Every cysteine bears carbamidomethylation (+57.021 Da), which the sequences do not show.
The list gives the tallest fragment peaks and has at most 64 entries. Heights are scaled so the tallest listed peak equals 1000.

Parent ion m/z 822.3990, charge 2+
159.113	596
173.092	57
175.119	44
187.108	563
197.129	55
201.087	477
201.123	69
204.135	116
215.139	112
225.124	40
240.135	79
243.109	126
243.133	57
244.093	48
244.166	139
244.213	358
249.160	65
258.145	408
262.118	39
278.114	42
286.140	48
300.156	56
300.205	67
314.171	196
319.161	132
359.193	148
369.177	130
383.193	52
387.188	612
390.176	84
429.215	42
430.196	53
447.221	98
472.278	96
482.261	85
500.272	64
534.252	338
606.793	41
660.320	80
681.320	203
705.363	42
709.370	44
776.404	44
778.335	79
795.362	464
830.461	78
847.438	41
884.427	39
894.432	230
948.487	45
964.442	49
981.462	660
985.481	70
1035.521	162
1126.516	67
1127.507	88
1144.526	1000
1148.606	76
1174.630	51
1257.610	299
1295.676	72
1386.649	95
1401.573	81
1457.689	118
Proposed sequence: SVAEIYSVNFSQDGK (near certain)
Calculated mass: 1642.7839 Da; Precursor error: -0.3 ppm; Explained intensity: 79%; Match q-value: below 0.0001; Observed mass: 1642.783 Da
Annotation: 204.135 y2 | 319.161 y3 | 447.221 y4 | 534.252 y5 | 681.320 y6 | 795.362 y7 | 894.432 y8 | 981.462 y9 | 1144.526 y10 | 1257.610 y11 | 1386.649 y12 | 1457.689 y13 | 187.108 b2 | 258.145 b3 | 387.188 b4 | 500.272 b5 | 430.196 y4-NH3 | 778.335 y7-NH3 | 964.442 y9-NH3 | 1126.516 y10-H2O | 1127.507 y10-NH3 | 240.135 b3-H2O | 369.177 b4-H2O | 482.261 b5-H2O | 159.113 a2 | 359.193 a4 | 472.278 a5 | 173.092 internal AE-CO | 201.087 internal AE | 215.139 internal EI-CO | 225.124 internal EI-H2O | 243.133 internal EI | 244.093 internal QD | 262.118 internal NF | 300.156 internal VAE | 314.171 internal AEI

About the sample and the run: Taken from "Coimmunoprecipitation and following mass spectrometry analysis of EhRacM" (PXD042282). Species sampled: Entamoeba histolytica HM-1:IMSS. Conditions of this sample: strain: HM-1:IMSS; material: trophozoites; genotype: HA-EhRacM overexpression; treatment: DSP crosslinking; medium: BIS medium; extract: anti-HA co-immunoprecipitation eluate. The peptides come from proteins digested with trypsin. Run on Orbitrap Fusion Lumos.